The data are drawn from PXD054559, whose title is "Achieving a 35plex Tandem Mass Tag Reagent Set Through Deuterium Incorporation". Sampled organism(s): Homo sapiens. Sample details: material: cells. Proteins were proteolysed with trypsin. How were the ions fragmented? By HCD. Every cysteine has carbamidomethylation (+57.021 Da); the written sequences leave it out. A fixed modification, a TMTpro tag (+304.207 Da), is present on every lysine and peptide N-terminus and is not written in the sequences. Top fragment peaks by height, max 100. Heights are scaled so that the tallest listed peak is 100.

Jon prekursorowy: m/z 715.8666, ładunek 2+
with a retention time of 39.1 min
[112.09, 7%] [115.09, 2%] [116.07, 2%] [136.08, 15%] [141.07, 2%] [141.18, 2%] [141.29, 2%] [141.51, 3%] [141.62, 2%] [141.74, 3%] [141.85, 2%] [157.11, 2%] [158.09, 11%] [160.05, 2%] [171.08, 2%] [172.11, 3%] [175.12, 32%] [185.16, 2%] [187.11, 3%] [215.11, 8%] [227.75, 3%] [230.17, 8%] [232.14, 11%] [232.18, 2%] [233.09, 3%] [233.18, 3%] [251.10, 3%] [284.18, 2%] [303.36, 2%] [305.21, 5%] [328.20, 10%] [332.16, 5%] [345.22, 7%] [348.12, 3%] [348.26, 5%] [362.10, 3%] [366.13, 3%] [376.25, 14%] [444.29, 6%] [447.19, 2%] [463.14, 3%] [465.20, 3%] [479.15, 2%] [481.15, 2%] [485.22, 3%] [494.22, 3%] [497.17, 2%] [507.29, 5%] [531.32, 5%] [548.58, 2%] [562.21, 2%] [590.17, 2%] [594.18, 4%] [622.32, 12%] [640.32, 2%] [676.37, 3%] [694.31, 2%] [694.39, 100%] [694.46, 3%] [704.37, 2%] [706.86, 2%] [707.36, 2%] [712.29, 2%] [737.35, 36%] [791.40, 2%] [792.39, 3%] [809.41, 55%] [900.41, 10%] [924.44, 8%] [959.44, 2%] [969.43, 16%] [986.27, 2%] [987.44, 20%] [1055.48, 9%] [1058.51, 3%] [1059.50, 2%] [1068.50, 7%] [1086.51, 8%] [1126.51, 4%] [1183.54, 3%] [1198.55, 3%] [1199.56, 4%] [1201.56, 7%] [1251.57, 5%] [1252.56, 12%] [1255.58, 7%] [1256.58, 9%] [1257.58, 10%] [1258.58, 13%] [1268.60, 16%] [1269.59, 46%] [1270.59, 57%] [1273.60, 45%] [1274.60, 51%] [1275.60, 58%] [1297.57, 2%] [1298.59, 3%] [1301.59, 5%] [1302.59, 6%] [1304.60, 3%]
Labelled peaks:
112.09 → Imm-R-NH3
136.08 → Imm-Y
157.11 → y1-H2O
158.09 → y1-NH3
175.12 → y1
187.11 → internal-SV
215.11 → y2-NH3
232.14 → y2
233.09 → internal-YS-H2O
251.10 → internal-YS
305.21 → tag ion
328.20 → y3-NH3
345.22 → y3
348.12 → internal-DYS-H2O
348.26 → a1
362.10 → internal-MDD
366.13 → internal-DYS
376.25 → b1
444.29 → y4
465.20 → internal-DYSV
481.15 → internal-DDYS
507.29 → b2
531.32 → y5
622.32 → b3
676.37 → y6-H2O
694.39 → y6
706.86 → precursor-H2O 2+
707.36 → precursor-H2O 2+ M+1
737.35 → b4
791.40 → y7-H2O
792.39 → y7-NH3
809.41 → y7
900.41 → b5
924.44 → y8
959.44 → a6
969.43 → b6-H2O
987.44 → b6
1055.48 → y9
1058.51 → a7
1068.50 → b7-H2O
1086.51 → b7
Peptide matches: {"AMDDYSVIGR": 0.99}
Molecular formula: C55[13C]7H100N14[15N]2O20S
Precursor error: -0.7 ppm
Intensity explained: 50%
Protein match: Selenocysteine-specific elongation factor (EEFSEC, P57772)
Neutral mass: 1429.719 Da
Order not fixed by the main ion series: none